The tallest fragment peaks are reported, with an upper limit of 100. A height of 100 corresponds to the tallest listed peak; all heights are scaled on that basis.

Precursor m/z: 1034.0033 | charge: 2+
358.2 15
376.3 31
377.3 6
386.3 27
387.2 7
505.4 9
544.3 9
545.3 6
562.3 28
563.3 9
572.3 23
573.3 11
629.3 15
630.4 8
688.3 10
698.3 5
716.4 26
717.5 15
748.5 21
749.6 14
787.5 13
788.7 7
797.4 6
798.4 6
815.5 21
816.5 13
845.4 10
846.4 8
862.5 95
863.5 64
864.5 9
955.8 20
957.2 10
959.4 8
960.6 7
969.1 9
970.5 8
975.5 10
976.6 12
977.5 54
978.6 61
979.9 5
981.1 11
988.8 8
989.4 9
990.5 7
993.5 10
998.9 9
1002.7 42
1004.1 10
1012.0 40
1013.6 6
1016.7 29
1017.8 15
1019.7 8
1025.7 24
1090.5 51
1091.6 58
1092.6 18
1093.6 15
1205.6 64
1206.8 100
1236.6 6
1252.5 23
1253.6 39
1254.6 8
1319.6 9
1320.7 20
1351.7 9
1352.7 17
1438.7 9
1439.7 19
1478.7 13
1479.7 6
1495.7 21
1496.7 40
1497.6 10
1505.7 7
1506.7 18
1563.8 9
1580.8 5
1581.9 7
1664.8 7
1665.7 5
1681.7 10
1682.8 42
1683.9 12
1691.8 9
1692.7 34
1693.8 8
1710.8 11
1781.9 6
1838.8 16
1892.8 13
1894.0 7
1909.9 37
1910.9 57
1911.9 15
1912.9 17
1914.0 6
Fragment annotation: {"a2 or y1-H2O": 358.2, "y1": 376.3, "y1 isotope": 377.3, "b2": 386.3, "b2 isotope": 387.2, "y2": 505.4, "a3 or y3-H2O": 544.3, "y3": 562.3, "y3 isotope": 563.3, "b3": 572.3, "b3 isotope": 573.3, "b4": 629.3, "b4 isotope": 630.4, "a5": 688.3, "b5-H2O": 698.3, "b5": 716.4, "b5 isotope": 717.5, "y4": 748.5, "a6": 787.5, "b6-H2O": 797.4, "b6": 815.5, "b6 isotope": 816.5, "y5-NH3": 845.4, "y5": 862.5, "y5 isotope": 863.5, "y6-H2O": 959.4, "b7": 975.5, "y6": 977.5, "b8": 1090.5, "y7": 1092.6, "y7 isotope": 1093.6, "b9": 1205.6, "y8": 1252.5, "b10": 1319.6, "y9": 1351.7, "y10": 1438.7, "y11-NH3": 1478.7, "y11-NH3 isotope": 1479.7, "y11": 1495.7, "b11": 1505.7, "y12-NH3": 1664.8, "y12-NH3 isotope": 1665.7, "y12": 1681.7, "b13": 1691.8}
Peptide matches:
1. (tmt)-GVWGSVC(cam)DDNWGEK(tmt) - near certain
PTMs: a TMT 6/10/11-plex tag on the N-terminus, carbamidomethylation on C7 and a TMT 6/10/11-plex tag on K14; Mass error: -0.6 ppm; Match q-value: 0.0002; Protein: CD5 antigen-like (CD5L, O43866); Residues the ladder does not order: G1-V2

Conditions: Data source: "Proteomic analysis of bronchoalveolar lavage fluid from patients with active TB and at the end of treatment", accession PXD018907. This sample is of Homo sapiens origin. Sample details: material: bronchoalveolar lavage fluid supernatant; mixed groups: active TB pretreatment and end of treatment in one TMT set; extract: albumin and IgG depleted, C18 StageTip fractionated peptides; fraction: fraction 3. Peptides were generated by digestion with trypsin. Measured on Orbitrap Fusion Lumos (CID). Expect fragment mass errors of up to 0.5 m/z.